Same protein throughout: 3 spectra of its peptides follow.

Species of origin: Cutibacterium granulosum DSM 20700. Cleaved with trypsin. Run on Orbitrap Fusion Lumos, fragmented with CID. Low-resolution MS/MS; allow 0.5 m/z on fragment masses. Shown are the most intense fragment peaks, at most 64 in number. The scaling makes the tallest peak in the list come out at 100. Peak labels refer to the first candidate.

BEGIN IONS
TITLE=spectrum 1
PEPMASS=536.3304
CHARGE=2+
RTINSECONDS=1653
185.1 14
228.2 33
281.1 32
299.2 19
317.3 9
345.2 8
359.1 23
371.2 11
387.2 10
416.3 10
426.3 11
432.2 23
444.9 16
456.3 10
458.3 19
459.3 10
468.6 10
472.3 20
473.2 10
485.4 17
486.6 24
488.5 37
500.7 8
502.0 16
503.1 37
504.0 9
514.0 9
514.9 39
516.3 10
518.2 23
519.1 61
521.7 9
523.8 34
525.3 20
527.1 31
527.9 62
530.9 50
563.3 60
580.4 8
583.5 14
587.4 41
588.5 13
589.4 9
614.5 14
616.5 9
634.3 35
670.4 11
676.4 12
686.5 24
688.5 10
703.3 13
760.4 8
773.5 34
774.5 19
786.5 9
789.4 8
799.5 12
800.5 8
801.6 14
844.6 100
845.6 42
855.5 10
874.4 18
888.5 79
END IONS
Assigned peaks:
* 345.2 = y_3+
* 458.3 = y_4+
* 587.4 = y_5+
* 686.5 = y_6+
* 773.5 = y_7+
* 844.6 = y_8+
* 228.2 = b_2+
* 299.2 = b_3+
* 485.4 = b_5+
* 614.5 = b_6+
* 527.1 = precursor-H2O++
* 588.5 = y_5+ isotope
* 774.5 = y_7+ isotope
* 845.6 = y_8+ isotope
Rank 1: VKASVEILGR (firm)

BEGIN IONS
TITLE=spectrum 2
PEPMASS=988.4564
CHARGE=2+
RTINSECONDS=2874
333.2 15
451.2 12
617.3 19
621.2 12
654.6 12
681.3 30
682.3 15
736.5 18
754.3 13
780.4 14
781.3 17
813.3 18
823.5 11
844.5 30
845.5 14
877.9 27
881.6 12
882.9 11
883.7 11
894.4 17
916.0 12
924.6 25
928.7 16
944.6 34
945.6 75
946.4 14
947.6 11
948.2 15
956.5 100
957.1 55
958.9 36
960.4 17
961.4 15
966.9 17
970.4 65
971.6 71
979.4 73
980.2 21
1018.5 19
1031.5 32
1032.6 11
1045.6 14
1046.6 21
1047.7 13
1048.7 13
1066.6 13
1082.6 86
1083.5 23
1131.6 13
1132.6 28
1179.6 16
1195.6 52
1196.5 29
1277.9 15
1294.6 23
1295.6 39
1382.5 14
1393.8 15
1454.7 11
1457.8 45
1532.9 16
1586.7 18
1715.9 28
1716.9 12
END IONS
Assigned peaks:
* 681.3 = y_6+
* 844.5 = y_7+
* 945.6 = y_8+
* 1082.6 = y_9+
* 1195.6 = y_10+
* 1294.6 = y_11+
* 1457.8 = y_12+
* 333.2 = b_3+
* 682.3 = b_5+
* 781.3 = b_6+
* 894.4 = b_7+
* 1031.5 = b_8+
* 1132.6 = b_9+
* 1295.6 = b_10+
* 1586.7 = b_13+
* 1715.9 = b_14+
* 979.4 = precursor-H2O++
* 845.5 = y_7+ isotope
* 946.4 = y_8+ isotope
* 1032.6 = b_8+ isotope
* 1083.5 = y_9+ isotope
* 1196.5 = y_10+ isotope
* 1716.9 = b_14+ isotope
Rank 1: FGQWYVLHTYSGM(+15.99)ENK (firm)

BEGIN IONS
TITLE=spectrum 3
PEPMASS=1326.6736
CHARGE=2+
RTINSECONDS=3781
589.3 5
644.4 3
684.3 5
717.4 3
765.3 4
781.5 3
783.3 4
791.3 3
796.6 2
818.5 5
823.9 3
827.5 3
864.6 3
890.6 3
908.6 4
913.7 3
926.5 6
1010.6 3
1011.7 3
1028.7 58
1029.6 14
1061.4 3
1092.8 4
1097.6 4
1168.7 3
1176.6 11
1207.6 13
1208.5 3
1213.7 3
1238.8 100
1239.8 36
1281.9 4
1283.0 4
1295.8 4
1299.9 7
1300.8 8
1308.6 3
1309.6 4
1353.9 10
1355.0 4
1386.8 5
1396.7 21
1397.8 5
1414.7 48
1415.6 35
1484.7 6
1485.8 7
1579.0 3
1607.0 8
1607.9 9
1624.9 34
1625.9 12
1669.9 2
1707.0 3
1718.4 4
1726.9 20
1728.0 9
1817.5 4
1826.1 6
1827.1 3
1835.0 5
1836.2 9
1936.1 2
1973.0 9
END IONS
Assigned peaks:
* 589.3 = y_5+
* 717.4 = y_6+
* 818.5 = y_7+
* 1028.7 = y_9+
* 1238.8 = y_11+
* 1353.9 = y_12+
* 1484.7 = y_13+
* 1669.9 = y_15+
* 1726.9 = y_16+
* 1826.1 = y_17+
* 1973.0 = y_18+
* 1207.6 = y_23++
* 827.5 = b_8+
* 926.5 = b_9+
* 1097.6 = b_11+
* 1168.7 = b_12+
* 1414.7 = b_14+
* 1624.9 = b_16+
* 1835.0 = b_18+
* 1936.1 = b_19+
* 1010.6 = y_9-H2O+
* 1011.7 = y_9-NH3+
* 908.6 = b_9-H2O+
* 1281.9 = b_13-H2O+
* 1396.7 = b_14-H2O+
* 1607.0 = b_16-H2O+
* 1386.8 = a_14+
* 1029.6 = y_9+ isotope
* 1239.8 = y_11+ isotope
* 1283.0 = b_13-H2O+ isotope
* 1355.0 = y_12+ isotope
* 1415.6 = b_14+ isotope
* 1485.8 = y_13+ isotope
* 1625.9 = b_16+ isotope
* 1728.0 = y_16+ isotope
* 1827.1 = y_17+ isotope
Rank 1: HTPSVTGFVGNAMDPIPLTQDEVVK (firm)

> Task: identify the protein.
Transcription termination/antitermination protein NusG (nusG, U1EU03).

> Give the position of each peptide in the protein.
FGQWYVLHTYSGMENK (122-137), HTPSVTGFVGNAMDPIPLTQDEVVK (201-225), VKASVEILGR (287-296).

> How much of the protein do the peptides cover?
Coverage: 51 of 310 residues, 16%.